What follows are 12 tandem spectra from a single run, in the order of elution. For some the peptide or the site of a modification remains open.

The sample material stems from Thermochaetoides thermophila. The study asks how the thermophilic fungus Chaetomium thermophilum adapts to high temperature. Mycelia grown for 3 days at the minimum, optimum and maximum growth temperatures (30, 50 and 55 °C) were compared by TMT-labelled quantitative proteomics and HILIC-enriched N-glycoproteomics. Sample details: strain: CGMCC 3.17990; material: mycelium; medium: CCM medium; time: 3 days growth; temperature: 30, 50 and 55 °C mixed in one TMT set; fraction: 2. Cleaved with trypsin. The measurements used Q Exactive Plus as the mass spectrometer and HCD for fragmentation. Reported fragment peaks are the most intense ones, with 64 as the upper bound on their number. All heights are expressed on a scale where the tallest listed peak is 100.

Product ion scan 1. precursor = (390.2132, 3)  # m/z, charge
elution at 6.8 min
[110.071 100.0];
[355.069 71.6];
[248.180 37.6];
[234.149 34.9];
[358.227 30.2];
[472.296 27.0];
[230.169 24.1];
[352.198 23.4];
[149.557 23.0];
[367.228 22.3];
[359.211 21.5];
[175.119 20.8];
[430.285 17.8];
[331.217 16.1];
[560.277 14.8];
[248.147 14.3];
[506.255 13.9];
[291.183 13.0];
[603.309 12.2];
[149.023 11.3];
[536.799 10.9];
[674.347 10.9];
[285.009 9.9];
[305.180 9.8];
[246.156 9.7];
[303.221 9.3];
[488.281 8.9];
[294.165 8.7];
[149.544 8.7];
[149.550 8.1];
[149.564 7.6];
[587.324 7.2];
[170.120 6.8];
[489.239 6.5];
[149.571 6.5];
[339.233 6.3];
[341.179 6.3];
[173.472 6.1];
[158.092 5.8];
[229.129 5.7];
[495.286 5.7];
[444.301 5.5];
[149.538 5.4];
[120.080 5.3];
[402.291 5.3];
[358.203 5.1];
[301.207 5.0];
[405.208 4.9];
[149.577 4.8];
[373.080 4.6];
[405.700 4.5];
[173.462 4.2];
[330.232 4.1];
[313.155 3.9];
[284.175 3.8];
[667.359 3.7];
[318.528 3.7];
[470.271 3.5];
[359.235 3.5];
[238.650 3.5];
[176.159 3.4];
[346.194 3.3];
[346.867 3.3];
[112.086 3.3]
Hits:
* (+229.16)-AGHADEIAR [99%]
Fragment matches: 110.071 -> immonium H, 358.227 -> b2, 230.169 -> tag ion, 175.119 -> y1, 248.147 -> b3++, 603.309 -> y5, 674.347 -> y6, 246.156 -> y2, 488.281 -> y4, 341.179 -> b5++, 158.092 -> y1-NH3, 229.129 -> y2-NH3, 495.286 -> b3, 301.207 -> b1, 405.700 -> b6++, 330.232 -> a2, 470.271 -> y4-H2O, 359.235 -> y3, 112.086 -> immonium R-NH3

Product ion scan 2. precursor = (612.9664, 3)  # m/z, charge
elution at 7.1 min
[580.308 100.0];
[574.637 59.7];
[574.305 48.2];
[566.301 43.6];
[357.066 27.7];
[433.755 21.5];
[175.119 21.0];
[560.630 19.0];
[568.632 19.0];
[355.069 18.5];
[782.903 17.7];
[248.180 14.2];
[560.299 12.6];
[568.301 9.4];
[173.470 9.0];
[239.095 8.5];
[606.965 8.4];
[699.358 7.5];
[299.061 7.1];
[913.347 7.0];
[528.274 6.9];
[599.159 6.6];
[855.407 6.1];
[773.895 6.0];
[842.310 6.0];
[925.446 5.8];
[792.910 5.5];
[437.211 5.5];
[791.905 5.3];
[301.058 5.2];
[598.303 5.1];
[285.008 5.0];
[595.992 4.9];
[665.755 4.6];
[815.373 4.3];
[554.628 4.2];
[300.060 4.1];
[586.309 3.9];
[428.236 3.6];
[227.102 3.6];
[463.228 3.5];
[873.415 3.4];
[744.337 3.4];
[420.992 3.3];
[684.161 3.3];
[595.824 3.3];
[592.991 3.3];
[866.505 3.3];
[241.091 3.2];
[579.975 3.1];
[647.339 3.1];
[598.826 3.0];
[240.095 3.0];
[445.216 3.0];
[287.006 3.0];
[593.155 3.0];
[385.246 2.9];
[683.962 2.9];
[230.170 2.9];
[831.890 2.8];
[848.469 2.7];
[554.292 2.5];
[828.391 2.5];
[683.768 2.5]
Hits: unknown

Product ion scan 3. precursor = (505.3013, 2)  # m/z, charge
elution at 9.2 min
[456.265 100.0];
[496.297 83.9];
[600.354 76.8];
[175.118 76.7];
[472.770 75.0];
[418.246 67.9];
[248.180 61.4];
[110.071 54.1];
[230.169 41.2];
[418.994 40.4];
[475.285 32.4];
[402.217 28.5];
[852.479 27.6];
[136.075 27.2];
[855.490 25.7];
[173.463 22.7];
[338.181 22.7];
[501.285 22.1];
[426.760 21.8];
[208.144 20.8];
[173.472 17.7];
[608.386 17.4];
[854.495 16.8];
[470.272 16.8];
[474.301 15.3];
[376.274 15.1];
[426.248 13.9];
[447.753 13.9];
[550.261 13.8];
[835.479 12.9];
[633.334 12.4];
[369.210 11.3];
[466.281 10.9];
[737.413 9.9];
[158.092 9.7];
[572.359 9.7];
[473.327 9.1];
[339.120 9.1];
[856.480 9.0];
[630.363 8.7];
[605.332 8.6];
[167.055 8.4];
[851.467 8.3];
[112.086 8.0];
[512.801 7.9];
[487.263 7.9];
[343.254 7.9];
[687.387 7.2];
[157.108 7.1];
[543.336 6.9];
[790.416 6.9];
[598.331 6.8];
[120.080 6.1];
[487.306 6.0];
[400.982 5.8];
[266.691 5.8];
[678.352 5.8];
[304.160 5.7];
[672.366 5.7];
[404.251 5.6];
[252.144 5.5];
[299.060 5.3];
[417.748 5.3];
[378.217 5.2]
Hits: no confident match

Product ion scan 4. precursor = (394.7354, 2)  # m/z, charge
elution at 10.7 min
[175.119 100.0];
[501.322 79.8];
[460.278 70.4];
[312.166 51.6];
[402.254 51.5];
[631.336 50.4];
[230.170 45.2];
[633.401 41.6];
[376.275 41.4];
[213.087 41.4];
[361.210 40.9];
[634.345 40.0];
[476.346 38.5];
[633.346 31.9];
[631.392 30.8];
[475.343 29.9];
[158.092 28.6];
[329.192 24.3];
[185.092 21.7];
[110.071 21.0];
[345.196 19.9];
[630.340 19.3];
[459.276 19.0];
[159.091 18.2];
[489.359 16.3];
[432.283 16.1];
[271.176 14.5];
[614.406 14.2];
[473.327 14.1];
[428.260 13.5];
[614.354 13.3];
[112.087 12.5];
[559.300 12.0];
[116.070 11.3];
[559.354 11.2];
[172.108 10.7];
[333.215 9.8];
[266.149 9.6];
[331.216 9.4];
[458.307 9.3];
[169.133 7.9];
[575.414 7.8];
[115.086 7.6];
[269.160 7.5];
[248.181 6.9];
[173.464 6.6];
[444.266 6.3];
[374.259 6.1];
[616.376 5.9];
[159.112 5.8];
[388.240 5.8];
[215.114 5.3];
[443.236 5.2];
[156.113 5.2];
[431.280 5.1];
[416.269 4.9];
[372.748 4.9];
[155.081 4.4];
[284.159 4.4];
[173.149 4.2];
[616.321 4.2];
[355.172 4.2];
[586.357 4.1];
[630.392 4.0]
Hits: unassigned

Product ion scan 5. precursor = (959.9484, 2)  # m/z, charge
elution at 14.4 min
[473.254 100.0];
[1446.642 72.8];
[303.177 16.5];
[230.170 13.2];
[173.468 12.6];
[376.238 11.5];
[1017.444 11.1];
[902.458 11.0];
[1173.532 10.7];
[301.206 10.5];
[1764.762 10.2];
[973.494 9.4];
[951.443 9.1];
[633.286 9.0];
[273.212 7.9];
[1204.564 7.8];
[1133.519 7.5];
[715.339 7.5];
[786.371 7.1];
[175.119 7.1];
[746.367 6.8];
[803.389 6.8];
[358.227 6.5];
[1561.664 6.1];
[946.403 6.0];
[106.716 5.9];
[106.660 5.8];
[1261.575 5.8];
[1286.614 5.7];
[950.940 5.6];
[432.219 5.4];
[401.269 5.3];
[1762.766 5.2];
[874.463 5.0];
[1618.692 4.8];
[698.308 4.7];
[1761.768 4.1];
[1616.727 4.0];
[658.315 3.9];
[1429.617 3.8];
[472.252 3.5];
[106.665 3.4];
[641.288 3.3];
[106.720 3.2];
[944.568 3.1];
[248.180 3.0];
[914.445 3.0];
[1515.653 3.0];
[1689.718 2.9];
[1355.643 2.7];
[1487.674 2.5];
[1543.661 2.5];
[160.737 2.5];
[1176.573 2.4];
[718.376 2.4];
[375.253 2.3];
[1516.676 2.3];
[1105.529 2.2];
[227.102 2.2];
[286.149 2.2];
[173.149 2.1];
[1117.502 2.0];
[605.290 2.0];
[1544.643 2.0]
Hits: unassigned

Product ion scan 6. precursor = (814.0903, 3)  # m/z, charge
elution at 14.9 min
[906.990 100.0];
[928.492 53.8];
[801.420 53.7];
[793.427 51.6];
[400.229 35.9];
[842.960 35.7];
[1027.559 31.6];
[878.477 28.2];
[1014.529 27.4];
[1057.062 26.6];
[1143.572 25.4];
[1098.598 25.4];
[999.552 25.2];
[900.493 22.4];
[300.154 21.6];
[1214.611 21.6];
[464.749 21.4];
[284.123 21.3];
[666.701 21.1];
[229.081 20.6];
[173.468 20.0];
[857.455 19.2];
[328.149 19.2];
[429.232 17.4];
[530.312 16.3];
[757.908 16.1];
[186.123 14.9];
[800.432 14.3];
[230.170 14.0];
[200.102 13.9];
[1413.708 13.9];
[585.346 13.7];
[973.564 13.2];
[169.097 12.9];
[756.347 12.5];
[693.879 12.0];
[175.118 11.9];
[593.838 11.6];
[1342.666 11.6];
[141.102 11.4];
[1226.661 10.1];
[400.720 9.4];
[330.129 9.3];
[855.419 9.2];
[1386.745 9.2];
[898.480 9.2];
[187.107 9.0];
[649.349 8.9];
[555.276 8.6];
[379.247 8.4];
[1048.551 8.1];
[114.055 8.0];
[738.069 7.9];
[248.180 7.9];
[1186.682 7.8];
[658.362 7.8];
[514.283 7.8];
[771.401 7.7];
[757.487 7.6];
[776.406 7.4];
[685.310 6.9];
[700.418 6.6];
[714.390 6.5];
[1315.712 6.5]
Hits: none found

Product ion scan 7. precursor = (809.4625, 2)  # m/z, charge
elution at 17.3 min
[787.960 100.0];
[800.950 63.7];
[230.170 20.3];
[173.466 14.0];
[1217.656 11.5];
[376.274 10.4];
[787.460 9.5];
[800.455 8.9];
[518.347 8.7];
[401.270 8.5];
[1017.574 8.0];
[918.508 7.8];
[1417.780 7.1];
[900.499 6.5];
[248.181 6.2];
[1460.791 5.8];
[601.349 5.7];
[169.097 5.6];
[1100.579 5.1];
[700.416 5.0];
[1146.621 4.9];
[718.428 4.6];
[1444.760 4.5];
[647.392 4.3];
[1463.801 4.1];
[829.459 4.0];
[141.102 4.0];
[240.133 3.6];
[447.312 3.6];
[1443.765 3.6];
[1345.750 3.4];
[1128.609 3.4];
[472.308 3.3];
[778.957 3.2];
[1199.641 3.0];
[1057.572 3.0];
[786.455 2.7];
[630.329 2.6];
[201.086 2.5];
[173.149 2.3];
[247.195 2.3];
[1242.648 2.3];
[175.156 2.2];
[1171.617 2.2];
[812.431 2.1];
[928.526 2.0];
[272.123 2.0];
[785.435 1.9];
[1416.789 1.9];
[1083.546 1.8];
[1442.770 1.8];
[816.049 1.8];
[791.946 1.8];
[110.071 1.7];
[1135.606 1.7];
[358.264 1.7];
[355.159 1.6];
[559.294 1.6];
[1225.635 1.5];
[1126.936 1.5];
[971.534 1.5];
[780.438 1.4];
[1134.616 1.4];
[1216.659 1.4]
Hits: unknown

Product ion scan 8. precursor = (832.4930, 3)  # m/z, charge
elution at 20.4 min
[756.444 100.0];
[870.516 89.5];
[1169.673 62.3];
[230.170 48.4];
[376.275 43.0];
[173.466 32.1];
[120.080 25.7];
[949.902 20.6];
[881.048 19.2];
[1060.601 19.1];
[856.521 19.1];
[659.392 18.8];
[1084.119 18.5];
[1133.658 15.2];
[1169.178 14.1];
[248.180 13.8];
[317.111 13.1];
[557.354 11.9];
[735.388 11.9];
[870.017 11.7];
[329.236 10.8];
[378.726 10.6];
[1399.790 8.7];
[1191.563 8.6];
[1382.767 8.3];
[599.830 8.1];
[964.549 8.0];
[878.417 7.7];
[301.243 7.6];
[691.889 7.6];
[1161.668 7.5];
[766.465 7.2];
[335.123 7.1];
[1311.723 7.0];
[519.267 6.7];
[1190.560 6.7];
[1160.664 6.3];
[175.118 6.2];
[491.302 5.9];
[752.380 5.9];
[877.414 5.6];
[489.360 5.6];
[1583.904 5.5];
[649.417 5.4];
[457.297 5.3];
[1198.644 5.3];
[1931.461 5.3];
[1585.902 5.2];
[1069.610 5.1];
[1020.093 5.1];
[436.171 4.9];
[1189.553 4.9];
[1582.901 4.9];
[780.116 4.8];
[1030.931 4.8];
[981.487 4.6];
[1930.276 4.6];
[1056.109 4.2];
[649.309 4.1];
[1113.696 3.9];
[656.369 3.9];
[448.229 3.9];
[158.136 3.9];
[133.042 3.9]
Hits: no reliable match

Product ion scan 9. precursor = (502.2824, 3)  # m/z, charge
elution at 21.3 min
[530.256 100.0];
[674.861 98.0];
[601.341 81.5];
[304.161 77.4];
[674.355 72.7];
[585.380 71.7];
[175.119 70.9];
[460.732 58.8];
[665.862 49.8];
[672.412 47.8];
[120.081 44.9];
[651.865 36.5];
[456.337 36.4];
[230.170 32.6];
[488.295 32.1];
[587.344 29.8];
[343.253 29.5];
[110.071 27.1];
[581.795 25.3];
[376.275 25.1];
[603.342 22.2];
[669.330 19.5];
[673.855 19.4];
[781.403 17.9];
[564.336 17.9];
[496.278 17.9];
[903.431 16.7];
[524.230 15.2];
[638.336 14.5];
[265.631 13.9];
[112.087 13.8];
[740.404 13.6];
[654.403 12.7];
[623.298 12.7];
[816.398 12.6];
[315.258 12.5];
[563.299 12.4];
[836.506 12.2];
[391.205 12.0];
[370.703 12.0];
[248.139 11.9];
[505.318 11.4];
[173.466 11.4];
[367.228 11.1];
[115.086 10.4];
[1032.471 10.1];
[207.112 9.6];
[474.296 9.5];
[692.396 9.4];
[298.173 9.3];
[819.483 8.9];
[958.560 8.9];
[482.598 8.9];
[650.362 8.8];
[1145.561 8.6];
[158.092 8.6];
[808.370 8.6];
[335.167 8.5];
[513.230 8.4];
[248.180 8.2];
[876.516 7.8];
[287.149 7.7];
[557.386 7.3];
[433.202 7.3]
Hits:
* (+229.16)-LESRFIPEER [70%]
* other [30%]
Fragment matches: 530.256 -> y4, 601.341 -> b8++, 304.161 -> y2, 175.119 -> y1, 665.862 -> b9++, 120.081 -> immonium F, 230.170 -> tag ion, 488.295 -> b6++, 343.253 -> b1, 581.795 -> y9++, 496.278 -> precursor-H2O+++, 265.631 -> y4++, 112.087 -> immonium R-NH3, 315.258 -> a1, 391.205 -> internal-SRF, 958.560 -> b6-NH3, 1145.561 -> y9-NH3, 158.092 -> y1-NH3, 513.230 -> y4-NH3, 433.202 -> y3

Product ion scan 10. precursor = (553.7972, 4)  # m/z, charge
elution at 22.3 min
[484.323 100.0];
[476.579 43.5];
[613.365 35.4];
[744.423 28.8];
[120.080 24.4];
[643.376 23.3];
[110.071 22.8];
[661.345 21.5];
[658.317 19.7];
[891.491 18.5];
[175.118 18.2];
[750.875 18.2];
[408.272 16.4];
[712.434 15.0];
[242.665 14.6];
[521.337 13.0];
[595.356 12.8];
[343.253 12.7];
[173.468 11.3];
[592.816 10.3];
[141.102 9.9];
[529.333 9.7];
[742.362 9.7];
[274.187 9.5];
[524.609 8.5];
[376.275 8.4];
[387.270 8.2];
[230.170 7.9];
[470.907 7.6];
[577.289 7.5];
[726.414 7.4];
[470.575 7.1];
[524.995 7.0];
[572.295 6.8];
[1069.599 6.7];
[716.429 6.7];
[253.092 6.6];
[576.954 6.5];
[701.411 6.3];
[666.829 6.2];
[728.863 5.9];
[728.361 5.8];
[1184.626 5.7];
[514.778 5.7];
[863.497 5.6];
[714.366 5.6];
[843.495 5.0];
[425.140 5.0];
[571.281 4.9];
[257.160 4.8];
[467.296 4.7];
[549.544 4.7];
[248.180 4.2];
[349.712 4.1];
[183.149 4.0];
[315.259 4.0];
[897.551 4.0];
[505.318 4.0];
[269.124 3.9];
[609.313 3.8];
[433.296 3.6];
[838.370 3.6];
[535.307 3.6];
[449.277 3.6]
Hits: unknown

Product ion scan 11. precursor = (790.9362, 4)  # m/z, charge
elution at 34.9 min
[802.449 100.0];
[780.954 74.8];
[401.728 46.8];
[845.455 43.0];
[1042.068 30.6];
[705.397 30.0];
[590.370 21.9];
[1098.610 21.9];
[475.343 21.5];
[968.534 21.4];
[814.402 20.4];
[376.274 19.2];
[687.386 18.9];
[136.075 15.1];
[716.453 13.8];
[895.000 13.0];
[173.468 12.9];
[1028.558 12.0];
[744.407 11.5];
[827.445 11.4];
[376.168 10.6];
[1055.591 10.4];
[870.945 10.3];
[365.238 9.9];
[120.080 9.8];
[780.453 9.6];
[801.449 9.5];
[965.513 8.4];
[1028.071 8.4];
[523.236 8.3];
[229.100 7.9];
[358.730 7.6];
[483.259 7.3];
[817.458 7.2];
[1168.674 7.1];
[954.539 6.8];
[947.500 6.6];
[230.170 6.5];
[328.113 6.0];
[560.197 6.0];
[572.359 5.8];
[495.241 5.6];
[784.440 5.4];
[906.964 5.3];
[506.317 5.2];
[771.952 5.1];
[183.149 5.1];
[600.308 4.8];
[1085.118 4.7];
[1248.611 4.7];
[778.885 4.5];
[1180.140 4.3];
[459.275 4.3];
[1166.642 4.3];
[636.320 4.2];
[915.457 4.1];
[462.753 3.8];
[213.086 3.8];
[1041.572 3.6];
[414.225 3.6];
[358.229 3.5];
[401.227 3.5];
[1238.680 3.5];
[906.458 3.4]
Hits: not identified

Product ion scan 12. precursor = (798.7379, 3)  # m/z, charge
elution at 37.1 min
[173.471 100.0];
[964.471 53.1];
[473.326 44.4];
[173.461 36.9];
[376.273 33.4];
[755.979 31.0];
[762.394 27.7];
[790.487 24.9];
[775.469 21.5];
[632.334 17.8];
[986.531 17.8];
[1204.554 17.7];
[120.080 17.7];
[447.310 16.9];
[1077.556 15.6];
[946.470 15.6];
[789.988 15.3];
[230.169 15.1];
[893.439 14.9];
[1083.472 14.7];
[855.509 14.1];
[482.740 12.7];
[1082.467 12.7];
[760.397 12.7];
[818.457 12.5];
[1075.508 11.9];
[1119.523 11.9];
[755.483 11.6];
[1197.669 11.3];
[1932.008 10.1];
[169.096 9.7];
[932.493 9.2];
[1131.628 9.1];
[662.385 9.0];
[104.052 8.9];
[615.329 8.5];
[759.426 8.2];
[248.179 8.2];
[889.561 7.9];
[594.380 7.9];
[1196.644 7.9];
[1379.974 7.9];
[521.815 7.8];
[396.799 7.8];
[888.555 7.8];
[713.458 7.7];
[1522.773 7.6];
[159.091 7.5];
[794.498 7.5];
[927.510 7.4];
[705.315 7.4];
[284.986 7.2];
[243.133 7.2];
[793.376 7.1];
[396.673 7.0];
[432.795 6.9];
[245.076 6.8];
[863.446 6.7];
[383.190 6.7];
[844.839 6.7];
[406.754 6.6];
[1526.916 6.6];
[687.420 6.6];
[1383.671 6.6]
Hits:
* (+229.16)-AQADFMAILEEWQSLQER [99%]
Fragment matches: 964.471 -> b7, 762.394 -> b5, 632.334 -> y5, 1204.554 -> y9, 120.080 -> immonium F, 1077.556 -> b8, 946.470 -> y7, 230.169 -> tag ion, 893.439 -> b6, 760.397 -> y6, 1075.508 -> y8, 104.052 -> immonium M, 615.329 -> b4, 159.091 -> immonium W